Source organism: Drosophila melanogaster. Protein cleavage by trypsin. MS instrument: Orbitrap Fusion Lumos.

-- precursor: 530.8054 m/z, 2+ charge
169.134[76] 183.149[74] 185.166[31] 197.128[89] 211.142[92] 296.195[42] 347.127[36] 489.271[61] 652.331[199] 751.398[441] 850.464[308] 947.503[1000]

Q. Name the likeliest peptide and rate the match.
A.
- LPVVYGIGDK (99%)

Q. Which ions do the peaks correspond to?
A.
int PV-CO: 169.134
a2: 183.149
int PV: 197.128
b2: 211.142
int PVV: 296.195
y5: 489.271
y6: 652.331
y7: 751.398
y8: 850.464
y9: 947.503

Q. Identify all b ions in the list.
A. b2.